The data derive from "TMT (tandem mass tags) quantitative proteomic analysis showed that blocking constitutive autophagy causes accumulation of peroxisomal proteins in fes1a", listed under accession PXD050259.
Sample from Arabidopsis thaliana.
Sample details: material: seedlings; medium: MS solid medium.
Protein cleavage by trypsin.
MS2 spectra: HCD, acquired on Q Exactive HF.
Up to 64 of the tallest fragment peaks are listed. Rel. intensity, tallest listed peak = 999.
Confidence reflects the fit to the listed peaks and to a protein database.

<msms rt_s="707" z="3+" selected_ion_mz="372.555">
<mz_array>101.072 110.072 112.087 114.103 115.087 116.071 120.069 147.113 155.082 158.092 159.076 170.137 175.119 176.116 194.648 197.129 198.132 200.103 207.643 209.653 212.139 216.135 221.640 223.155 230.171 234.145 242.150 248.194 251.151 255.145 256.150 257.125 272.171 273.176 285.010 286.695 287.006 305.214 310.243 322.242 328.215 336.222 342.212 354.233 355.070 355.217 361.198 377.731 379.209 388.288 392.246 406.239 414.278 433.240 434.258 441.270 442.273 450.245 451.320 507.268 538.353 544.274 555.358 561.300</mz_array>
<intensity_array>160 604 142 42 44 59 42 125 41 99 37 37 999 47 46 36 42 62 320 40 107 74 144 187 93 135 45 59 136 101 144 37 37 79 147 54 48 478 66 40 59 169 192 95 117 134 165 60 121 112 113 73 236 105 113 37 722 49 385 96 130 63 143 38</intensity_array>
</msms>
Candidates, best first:
- HIQAGASK(+304.21) (confidence 0.99)
Modifications: a TMTpro tag on K8
Calculated monoisotopic mass: 1114.6419 Da
Explained intensity: 30%
Cleavages seen: 6 of 7
Precursor neutral mass: 1114.643 Da
Peaks accounted for: y1 = 451.320, y2 = 538.353, b2 = 251.151, b3 = 379.209, b4 = 450.245, b5 = 507.268, b3-H2O = 361.198, a2 = 223.155, internal AGA = 200.103, internal QAG = 257.125, imm(Q) = 101.072, imm(H) = 110.072, intact tag = 305.214